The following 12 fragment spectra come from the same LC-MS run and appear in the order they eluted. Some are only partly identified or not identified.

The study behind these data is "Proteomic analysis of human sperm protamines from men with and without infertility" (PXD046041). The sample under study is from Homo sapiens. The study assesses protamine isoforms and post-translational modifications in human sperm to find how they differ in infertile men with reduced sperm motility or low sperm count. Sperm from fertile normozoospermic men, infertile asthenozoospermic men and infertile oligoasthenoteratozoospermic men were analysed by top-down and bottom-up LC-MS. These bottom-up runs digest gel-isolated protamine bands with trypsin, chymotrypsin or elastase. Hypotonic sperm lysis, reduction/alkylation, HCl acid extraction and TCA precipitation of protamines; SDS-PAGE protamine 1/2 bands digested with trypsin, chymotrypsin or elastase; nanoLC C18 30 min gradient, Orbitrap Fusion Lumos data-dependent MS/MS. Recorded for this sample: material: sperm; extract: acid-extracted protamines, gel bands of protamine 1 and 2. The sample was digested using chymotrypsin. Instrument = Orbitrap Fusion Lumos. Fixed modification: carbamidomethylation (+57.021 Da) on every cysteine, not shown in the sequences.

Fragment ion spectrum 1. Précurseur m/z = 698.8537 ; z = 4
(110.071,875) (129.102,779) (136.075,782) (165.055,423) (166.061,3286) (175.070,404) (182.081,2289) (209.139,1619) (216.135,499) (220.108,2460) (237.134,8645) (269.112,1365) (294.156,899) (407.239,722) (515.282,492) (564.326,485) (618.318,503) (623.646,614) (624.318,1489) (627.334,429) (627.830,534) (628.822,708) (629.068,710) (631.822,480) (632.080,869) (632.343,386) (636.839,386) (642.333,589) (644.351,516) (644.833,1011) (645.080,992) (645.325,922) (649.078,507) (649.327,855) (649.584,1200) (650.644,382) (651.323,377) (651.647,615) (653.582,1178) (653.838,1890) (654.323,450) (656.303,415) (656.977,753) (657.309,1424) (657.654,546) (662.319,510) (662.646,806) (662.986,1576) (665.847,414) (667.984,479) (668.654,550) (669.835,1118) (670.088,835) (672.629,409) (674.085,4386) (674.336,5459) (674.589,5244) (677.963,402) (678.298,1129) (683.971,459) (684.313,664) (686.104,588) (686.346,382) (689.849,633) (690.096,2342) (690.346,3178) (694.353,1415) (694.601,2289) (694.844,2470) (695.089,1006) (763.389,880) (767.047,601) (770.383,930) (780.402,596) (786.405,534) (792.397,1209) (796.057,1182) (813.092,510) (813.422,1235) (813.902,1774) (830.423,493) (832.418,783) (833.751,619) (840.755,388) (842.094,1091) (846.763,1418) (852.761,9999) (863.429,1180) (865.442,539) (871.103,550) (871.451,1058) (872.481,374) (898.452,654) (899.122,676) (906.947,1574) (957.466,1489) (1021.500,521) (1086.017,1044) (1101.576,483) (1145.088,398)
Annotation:
- 182.081: y1 +Y
- 269.112: y2 +S
- 770.383: y15²⁺
- 813.902: y16²⁺ +S
- 863.429: y17²⁺ +V
- 906.947: y18²⁺ +S
- 957.466: y19²⁺ +T
- 1021.500: y20²⁺ +Q
- 1086.017: y21²⁺ +E
- 767.047: y22³⁺ +K
- 796.057: y23³⁺ +S
- 833.751: y24³⁺ +L
- 852.761: y25³⁺ +G
- 898.452: y26³⁺ +H
- 674.085: y26⁴⁺
- 237.134: b2 +VH
- 294.156: b3 +G
- 407.239: b4 +L
- 627.334: b12²⁺
- 813.092: b24³⁺
- 842.094: b25³⁺ +S
- 871.103: b26³⁺ +S
- 618.318: b12-H2O²⁺
- 209.139: a2
- 694.353: precursor-H2O⁴⁺
- 694.601: precursor-NH3⁴⁺
- 110.071: imm H
- 136.075: imm Y
- 627.830: b12²⁺ 13C
- 674.336: y26⁴⁺ 13C
- 674.589: y26⁴⁺ 13C2
- 813.422: b24³⁺ 13C
Top candidate: VHGLSKEQTSVSGAQKGRKQ[+0.9840]GGSQSSY - outside chance, 30% / VHGLSKEQTSVSGAQ[+0.9840]KGRKQGGSQSSY - outside chance, 30% / VHGLSKEQTSVSGAQKGRKQGGSQ[+0.9840]SSY - outside chance, 30%
The peaks do not settle the modification site.
Species: Homo sapiens; Neutral mass: 2791.386 Da

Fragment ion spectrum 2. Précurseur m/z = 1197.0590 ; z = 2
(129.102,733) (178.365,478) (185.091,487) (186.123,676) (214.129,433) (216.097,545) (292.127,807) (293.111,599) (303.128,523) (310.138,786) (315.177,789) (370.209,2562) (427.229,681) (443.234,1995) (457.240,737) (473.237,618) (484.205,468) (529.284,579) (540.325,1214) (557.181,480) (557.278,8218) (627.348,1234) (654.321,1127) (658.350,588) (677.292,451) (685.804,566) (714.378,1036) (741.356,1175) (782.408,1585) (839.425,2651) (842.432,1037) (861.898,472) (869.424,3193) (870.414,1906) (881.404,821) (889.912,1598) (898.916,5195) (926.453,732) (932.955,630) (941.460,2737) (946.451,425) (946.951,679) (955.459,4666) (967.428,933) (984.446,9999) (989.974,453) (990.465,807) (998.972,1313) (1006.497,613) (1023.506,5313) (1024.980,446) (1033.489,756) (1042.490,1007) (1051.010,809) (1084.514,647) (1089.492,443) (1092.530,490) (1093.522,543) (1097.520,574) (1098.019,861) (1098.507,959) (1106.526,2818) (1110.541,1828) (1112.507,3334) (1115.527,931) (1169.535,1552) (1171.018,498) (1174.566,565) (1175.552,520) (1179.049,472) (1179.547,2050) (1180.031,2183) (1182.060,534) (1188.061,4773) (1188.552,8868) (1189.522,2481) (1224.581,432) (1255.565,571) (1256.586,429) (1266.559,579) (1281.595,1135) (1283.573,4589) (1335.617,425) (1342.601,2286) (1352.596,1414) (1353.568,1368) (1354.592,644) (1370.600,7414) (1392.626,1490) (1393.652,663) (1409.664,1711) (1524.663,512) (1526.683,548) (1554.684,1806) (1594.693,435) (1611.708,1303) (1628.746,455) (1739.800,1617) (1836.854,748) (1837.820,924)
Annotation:
- 310.138: y2 +QY
- 484.205: y4 +SS
- 782.408: y7 +KGI
- 839.425: y8 +G
- 926.453: y9 +S
- 1023.506: y10 +P
- 1110.541: y11 +S
- 1224.581: y12 +N
- 1281.595: y13 +G
- 1409.664: y14 +Q
- 1836.854: y18
- 214.129: b2 +RG
- 315.177: b3 +T
- 443.234: b4 +Q
- 557.278: b5 +N
- 741.356: b7 +PS
- 869.424: b8 +Q
- 984.446: b9 +D
- 1112.507: b10 +Q
- 1169.535: b11 +G
- 1283.573: b12 +N
- 1370.600: b13 +S
- 685.804: b13²⁺
- 1554.684: b15 +PS
- 1611.708: b16 +G
- 1739.800: b17 +K
- 870.414: b17²⁺
- 898.916: b18²⁺ +G
- 955.459: b19²⁺ +I
- 998.972: b20²⁺ +S
- 1042.490: b21²⁺ +S
- 1106.526: b22²⁺ +Q
- 292.127: y2-H2O
- 293.111: y2-NH3
- 1092.530: y11-H2O
- 1093.522: y11-NH3
- 1392.626: y14-NH3
- 967.428: b9-NH3
- 1266.559: b12-NH3
- 1352.596: b13-H2O
- 1353.568: b13-NH3
- 677.292: b13-NH3²⁺
- 1594.693: b16-NH3
- 861.898: b17-NH3²⁺
- 889.912: b18-H2O²⁺
- 946.451: b19-H2O²⁺
- 946.951: b19-NH3²⁺
- 989.974: b20-H2O²⁺
- 990.465: b20-NH3²⁺
- 1033.489: b21-H2O²⁺
- 1097.520: b22-H2O²⁺
- 1098.019: b22-NH3²⁺
- 529.284: a5
- 1084.514: a10
- 1342.601: a13
- 1526.683: a15
- 1188.061: precursor-H2O²⁺
- 1188.552: precursor-NH3²⁺
- 185.091: int(PS)
- 186.123: int(GK)
- 216.097: int(SQ)
- 303.128: int(SSQ)
- 370.209: int(PSGK)
- 427.229: int(PSGKG)
Top candidate: RGTQNPSQDQGNSPSGKGISSQY - secure, 99%
Modifications: none; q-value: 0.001; Species: Homo sapiens; Neutral mass: 2392.103 Da; Residues the ladder does not order: R1-G2, P6-S7

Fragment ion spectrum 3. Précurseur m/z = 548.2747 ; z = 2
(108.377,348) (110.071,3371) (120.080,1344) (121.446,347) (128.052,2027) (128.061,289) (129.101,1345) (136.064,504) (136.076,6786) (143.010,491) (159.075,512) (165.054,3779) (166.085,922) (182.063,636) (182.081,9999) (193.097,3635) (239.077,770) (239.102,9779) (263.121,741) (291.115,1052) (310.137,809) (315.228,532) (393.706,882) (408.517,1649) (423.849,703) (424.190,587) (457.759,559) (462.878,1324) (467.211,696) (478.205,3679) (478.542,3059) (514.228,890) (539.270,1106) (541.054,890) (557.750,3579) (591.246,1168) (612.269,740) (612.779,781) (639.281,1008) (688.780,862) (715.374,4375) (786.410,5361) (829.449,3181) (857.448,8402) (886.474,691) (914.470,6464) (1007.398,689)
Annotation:
- 182.081: y1 +Y
- 239.102: y2 +G
- 310.137: y3 +A
- 715.374: b7
- 786.410: b8 +A
- 393.706: b8²⁺
- 857.448: b9 +A
- 914.470: b10 +G
- 829.449: a9
- 886.474: a10
- 539.270: precursor-H2O²⁺
- 136.076: imm Y
Top candidate: LRVSGSDAAGY - probable, 90%
Modifications: none; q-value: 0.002; Species: Homo sapiens; Neutral mass: 1094.535 Da; Residues the ladder does not order: L1-D7

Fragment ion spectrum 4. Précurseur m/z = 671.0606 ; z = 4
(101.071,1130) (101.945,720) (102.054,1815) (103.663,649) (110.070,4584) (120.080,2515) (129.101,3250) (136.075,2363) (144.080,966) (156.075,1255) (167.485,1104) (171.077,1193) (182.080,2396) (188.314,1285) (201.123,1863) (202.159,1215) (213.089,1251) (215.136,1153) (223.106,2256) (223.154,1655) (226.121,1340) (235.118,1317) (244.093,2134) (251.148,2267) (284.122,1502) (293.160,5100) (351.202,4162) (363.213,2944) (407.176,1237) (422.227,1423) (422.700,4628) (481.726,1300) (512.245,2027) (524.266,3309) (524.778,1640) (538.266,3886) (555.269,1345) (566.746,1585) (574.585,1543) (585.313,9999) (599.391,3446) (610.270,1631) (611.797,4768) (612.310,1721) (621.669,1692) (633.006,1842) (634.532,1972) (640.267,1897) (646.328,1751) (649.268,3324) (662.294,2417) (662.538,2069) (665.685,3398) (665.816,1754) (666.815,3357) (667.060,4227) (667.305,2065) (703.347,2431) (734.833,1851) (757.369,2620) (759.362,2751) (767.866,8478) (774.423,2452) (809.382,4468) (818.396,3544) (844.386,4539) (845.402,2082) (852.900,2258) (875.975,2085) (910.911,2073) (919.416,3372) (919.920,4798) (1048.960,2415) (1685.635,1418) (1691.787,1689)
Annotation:
- 223.106: y2 +GF
- 351.202: y3 +K
- 585.313: y5 +PH
- 293.160: y5²⁺
- 757.369: y7 +GD
- 844.386: y8 +S
- 422.700: y8²⁺
- 244.093: b2 +QD
- 646.328: b5 +VRF
- 774.423: b6 +K
- 703.347: b13²⁺
- 767.866: b14²⁺ +E
- 512.245: b14³⁺
- 818.396: b15²⁺ +T
- 919.416: b17²⁺ +SN[+0.9840]
- 1048.960: b20²⁺ +SGD
- 759.362: b14-NH3²⁺
- 809.382: b15-H2O²⁺
- 852.900: b16-H2O²⁺
- 910.911: b17-NH3²⁺
- 101.071: a1
- 235.118: int(PH)
- 284.122: int(PGE)
- 363.213: int(PHK)
- 102.054: imm E
- 110.070: imm H
- 120.080: imm F
- 919.920: b17²⁺ 13C
Top candidate: QDVRFKPGESFGGETSN[+0.9840]SGDPHKGF - probable, 90%
Modifications: deamidation on N17; Species: Homo sapiens; Neutral mass: 2680.213 Da; Residues the ladder does not order: Q1-D2, V3-F5, P7-G13, S16-N17, G19-D20, P21-H22, G24-F25

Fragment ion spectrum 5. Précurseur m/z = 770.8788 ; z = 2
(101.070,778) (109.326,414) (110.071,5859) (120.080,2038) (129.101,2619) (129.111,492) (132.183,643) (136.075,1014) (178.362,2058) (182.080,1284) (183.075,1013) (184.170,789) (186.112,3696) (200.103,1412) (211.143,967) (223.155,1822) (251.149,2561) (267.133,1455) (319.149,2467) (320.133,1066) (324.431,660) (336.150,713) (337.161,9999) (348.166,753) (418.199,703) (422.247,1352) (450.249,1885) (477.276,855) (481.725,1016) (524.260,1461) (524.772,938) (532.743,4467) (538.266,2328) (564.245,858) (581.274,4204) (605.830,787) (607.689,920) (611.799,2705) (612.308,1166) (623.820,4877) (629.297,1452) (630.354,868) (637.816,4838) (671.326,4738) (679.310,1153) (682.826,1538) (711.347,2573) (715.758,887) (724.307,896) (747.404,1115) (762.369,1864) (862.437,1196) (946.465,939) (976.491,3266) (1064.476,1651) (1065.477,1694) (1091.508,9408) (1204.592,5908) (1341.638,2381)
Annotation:
- 267.133: y2 +FT
- 477.276: y4 +PL
- 747.404: y6 +RN
- 862.437: y7 +D
- 976.491: y8 +N
- 1091.508: y9 +N[+0.9840]
- 1204.592: y10 +L
- 1341.638: y11 +H
- 671.326: y11²⁺
- 200.103: b2 +AQ
- 337.161: b3 +H
- 450.249: b4 +L
- 679.310: b6 +N[+0.9840]N
- 1064.476: b9 +DRN
- 532.743: b9²⁺
- 581.274: b10²⁺ +P
- 637.816: b11²⁺ +L
- 711.347: b12²⁺ +F
- 183.075: b2-NH3
- 319.149: b3-H2O
- 320.133: b3-NH3
- 629.297: b11-NH3²⁺
- 422.247: a4
- 762.369: precursor-NH3²⁺
- 211.143: int(PL)
- 223.155: int(HL-CO)
- 251.149: int(HL)
- 101.070: imm Q
- 110.071: imm H
- 120.080: imm F
- 1065.477: b9 13C
Top candidate: AQHLN[+0.9840]NDRNPLFT - favoured, 80% / AQHLNN[+0.9840]DRNPLFT - outside chance, 15%
The peaks do not settle the modification site.
Species: Homo sapiens; Neutral mass: 1539.743 Da

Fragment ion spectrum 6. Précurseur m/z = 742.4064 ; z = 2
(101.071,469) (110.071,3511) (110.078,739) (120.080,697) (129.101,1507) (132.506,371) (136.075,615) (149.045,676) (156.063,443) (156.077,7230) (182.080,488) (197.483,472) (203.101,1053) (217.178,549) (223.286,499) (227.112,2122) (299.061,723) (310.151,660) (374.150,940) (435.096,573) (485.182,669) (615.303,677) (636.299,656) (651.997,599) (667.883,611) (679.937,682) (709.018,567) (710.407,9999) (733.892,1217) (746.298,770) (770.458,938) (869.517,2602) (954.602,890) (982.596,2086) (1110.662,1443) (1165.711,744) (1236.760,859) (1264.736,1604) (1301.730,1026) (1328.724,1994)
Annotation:
- 156.077: y1 +H
- 227.112: y2 +A
- 374.150: y3 +M[+15.9949]
- 615.303: y5 +IQ
- 770.458: b7
- 869.517: b8 +V
- 982.596: b9 +I
- 1110.662: b10 +Q
- 1328.724: b12 +M[+15.9949]A
- 310.151: y3-CH4SO
- 485.182: y4-NH3
- 1264.736: b12-CH4SO
- 954.602: a9
- 710.407: precursor-CH4SO²⁺
- 733.892: precursor-NH3²⁺
- 101.071: imm Q
- 110.071: imm H
Top candidate: VNRLSSLVIQM[+15.9949]AH - secure, 99%
Modifications: oxidation on M11; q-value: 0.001; Species: Homo sapiens; Neutral mass: 1482.798 Da; Residues the ladder does not order: V1-L7

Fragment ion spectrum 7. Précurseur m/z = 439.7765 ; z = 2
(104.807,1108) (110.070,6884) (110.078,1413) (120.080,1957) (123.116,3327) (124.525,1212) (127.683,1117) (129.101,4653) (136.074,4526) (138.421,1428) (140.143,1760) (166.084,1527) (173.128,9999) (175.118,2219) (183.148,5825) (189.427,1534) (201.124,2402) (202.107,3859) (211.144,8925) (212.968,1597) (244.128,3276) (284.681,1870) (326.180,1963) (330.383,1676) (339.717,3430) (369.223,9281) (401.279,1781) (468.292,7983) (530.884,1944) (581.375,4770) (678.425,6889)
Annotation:
- 175.118: y1 +R
- 369.223: y3 +PP
- 468.292: y4 +V
- 581.375: y5 +L
- 678.425: y6 +P
- 339.717: y6²⁺
- 201.124: b2 +SL
- 173.128: a2
- 183.148: int(LP-CO)
- 211.144: int(LP)
Top candidate: SLPLVPPR - secure, 99%
Modifications: none; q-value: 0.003; Species: Homo sapiens; Neutral mass: 877.538 Da; Residues the ladder does not order: S1-L2

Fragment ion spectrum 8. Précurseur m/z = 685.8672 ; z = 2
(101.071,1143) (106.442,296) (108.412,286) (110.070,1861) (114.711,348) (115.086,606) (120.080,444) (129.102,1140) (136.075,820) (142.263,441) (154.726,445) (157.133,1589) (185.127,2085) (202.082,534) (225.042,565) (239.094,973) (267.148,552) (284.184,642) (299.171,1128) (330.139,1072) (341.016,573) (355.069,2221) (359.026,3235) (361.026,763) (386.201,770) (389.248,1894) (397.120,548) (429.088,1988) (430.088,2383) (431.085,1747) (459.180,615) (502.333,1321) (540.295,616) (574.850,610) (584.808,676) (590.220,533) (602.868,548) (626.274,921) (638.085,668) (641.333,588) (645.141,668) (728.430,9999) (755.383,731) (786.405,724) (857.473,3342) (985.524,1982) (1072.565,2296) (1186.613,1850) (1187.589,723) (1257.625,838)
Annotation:
- 389.248: y3 +RLT
- 502.333: y4 +I
- 728.430: y6 +PE
- 857.473: y7 +E
- 985.524: y8 +Q
- 1072.565: y9 +S
- 1186.613: y10 +N
- 1257.625: y11 +A
- 185.127: b2 +IA
- 299.171: b3 +N
- 386.201: b4 +S
- 584.808: y10-H2O²⁺
- 626.274: b6-NH3
- 157.133: a2
- 202.082: int(NS)
- 330.139: int(NSQ)
- 459.180: int(NSQE)
- 101.071: imm Q
Top candidate: IANSQEPEIRLT - secure, 99%
Modifications: none; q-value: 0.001; Species: Homo sapiens; Neutral mass: 1369.720 Da; Residues the ladder does not order: P7-E8, R10-T12

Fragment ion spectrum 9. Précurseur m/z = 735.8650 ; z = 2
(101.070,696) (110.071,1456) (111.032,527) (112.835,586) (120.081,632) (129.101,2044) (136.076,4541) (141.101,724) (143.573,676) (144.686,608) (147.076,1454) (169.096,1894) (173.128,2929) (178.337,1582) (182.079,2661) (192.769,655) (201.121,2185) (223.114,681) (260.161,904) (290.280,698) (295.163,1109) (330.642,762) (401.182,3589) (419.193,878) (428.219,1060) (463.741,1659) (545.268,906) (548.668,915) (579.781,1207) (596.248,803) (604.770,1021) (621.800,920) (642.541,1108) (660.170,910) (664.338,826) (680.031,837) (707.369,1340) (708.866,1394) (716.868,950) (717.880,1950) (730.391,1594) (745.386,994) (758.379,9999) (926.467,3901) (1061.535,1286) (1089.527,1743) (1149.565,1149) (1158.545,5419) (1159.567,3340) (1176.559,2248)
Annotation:
- 182.079: y1 +Y
- 295.163: y2 +I
- 545.268: y4 +YS
- 201.121: b2 +TV
- 758.379: b8
- 428.219: b9²⁺ +P
- 926.467: b10 +A
- 463.741: b10²⁺
- 1089.527: b11 +Y
- 1176.559: b12 +S
- 1158.545: b12-H2O
- 579.781: b12-H2O²⁺
- 173.128: a2
- 1061.535: a11
- 141.101: int(AP-CO)
- 169.096: int(AP)
- 419.193: int(PAYS)
- 136.076: imm Y
Top candidate: TVRGTDGAPAYSIY - secure, 99%
Modifications: none; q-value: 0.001; Species: Homo sapiens; Neutral mass: 1469.715 Da; Residues the ladder does not order: T1-V2, R3-A8

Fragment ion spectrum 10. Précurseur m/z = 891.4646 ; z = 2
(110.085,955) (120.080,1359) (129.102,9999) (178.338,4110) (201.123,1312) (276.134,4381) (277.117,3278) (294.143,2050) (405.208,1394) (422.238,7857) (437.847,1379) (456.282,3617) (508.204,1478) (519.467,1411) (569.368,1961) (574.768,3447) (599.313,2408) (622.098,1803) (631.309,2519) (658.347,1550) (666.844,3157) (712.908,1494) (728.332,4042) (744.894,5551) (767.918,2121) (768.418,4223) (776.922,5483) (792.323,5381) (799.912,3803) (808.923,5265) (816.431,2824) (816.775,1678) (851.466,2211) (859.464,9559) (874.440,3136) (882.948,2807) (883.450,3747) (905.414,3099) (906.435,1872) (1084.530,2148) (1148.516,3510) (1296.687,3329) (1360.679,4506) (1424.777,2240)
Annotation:
- 294.143: y2 +QF
- 422.238: y3 +K
- 792.323: b7
- 905.414: b8 +I
- 1148.516: b10 +KD
- 574.768: b10²⁺
- 631.309: b11²⁺ +L
- 1360.679: b12 +V
- 744.894: b13²⁺ +K
- 808.923: b14²⁺ +Q
- 276.134: y2-H2O
- 277.117: y2-NH3
- 405.208: y3-NH3
- 728.332: b7-CH4SO
- 1084.530: b10-CH4SO
- 1296.687: b12-CH4SO
- 1424.777: b13-CH4SO
- 799.912: b14-H2O²⁺
- 859.464: precursor-CH4SO²⁺
- 882.948: precursor-NH3²⁺
- 456.282: int(KDLV)
- 120.080: imm F
- 883.450: precursor-NH3²⁺ 13C
Top candidate: RGNTTM[+15.9949]DIKDLVKQF - secure, 99%
Modifications: oxidation on M6; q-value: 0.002; Species: Homo sapiens; Neutral mass: 1780.915 Da; Residues the ladder does not order: R1-D7, K9-D10

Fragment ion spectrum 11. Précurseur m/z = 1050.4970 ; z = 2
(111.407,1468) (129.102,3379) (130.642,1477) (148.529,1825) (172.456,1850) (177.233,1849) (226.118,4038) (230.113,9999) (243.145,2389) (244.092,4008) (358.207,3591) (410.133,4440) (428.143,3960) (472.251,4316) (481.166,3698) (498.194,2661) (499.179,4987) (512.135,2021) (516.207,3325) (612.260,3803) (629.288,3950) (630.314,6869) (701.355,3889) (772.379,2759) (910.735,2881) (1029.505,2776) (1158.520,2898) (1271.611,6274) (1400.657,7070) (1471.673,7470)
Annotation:
- 230.113: y2 +PN
- 358.207: y3 +K
- 472.251: y4 +N
- 630.314: y6 +SA
- 701.355: y7 +A
- 1029.505: y10 +EQA
- 1158.520: y11 +E
- 1271.611: y12 +L
- 1400.657: y13 +E
- 1471.673: y14 +A
- 516.207: b6
- 629.288: b7 +L
- 428.143: b5-NH3
- 498.194: b6-H2O
- 499.179: b6-NH3
- 612.260: b7-NH3
- 243.145: int(NK)
- 244.092: int(DGA)
Top candidate: SNDGAALAELEEQAASANKPN - secure, 99%
Modifications: none; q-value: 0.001; Species: Homo sapiens; Neutral mass: 2098.979 Da; Residues the ladder does not order: S1-A6, E12-A14, S16-A17, P20-N21

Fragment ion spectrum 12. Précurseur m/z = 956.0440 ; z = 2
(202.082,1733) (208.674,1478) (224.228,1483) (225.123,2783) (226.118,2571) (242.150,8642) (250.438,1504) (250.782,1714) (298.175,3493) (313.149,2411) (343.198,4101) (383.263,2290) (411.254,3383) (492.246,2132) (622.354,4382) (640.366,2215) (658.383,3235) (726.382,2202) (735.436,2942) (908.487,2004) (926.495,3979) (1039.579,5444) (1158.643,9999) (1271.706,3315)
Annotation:
- 658.383: y6
- 1158.643: y11
- 1271.706: y12 +L
- 242.150: b2 +IQ
- 343.198: b3 +T
- 640.366: b6 +PTV
- 225.123: b2-NH3
- 622.354: b6-H2O
- 735.436: b7-H2O
- 226.118: int(PQ)
- 298.175: int(PTV)
- 313.149: int(SPQ)
Top candidate: IQTPTVLPTSKSPQSILT - probable, 90%
Modifications: none; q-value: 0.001; Species: Homo sapiens; Neutral mass: 1910.073 Da; Residues the ladder does not order: I1-Q2, P4-V6, P8-S12, P13-T18